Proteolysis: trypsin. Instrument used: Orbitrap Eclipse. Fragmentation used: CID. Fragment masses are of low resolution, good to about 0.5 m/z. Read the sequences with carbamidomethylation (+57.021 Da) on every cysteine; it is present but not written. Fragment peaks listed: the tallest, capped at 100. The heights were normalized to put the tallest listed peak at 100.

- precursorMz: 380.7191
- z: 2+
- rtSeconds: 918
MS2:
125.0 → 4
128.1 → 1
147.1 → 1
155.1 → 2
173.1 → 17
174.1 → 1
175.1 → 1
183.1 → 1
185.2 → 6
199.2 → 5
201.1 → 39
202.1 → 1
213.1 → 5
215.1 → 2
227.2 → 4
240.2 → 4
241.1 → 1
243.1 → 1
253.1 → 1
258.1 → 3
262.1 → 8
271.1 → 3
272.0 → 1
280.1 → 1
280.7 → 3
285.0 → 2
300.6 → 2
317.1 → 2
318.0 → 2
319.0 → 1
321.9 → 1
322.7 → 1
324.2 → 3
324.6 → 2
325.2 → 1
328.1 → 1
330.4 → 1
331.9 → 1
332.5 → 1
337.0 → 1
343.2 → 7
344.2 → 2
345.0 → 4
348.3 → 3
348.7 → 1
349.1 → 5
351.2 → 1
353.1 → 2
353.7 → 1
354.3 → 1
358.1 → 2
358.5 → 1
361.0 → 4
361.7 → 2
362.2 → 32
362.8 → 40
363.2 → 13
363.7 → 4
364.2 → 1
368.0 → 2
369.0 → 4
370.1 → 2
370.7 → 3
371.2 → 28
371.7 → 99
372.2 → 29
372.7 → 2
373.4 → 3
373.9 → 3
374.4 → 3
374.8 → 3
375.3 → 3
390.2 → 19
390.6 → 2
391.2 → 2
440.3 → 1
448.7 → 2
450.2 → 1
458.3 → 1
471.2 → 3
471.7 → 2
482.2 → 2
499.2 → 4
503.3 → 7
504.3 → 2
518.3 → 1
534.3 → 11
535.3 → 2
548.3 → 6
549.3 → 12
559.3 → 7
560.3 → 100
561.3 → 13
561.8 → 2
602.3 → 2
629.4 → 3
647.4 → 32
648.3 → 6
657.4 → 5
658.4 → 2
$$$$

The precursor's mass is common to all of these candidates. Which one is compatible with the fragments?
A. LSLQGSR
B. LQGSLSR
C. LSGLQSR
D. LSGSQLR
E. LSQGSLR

It is C, LSGLQSR. How many b and y ions match? 9 for A, 6 for B, 12 for C, 9 for D and 7 for E.

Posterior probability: 0.99
Peak annotations:
173.1,a2+
201.1,b2+
240.2,b3-H2O+
258.1,b3+
262.1,y2+
371.2,b4+
371.7,p-H2O++
390.2,y3+
482.2,b5-NH3+
499.2,b5+
503.3,y4+
504.3,y4+ 13C
560.3,y5+
561.3,y5+ 13C
629.4,y6-H2O+
647.4,y6+
648.3,y6+ 13C